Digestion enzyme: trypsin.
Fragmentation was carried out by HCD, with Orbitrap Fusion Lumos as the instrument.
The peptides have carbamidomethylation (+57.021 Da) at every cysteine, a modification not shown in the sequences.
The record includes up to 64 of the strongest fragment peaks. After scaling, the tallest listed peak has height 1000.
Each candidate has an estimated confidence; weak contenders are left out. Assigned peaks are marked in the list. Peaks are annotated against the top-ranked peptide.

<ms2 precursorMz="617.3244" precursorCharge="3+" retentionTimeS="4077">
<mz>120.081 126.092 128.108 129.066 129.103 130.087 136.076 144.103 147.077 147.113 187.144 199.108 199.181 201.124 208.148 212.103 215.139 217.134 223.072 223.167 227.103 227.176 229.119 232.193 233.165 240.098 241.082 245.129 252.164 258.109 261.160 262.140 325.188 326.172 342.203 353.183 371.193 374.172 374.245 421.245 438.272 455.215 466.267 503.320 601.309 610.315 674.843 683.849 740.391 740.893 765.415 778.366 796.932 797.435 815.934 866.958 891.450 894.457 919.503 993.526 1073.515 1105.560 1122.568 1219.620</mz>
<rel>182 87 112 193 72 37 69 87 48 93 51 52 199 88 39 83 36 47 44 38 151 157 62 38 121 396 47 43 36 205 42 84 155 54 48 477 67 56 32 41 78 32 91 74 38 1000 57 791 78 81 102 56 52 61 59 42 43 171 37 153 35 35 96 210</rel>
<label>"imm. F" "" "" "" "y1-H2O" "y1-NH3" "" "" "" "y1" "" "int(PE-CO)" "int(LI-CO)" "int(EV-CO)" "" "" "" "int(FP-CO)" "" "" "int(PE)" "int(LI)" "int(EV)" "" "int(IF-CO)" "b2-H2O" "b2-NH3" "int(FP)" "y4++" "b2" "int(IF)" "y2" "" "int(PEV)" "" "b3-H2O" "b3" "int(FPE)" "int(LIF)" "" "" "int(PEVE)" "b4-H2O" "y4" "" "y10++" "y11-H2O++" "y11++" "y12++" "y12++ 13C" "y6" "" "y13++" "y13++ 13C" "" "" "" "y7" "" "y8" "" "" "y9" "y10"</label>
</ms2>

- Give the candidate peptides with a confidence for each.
  EQLIFPEVEFDKIDK (prob. 0.99)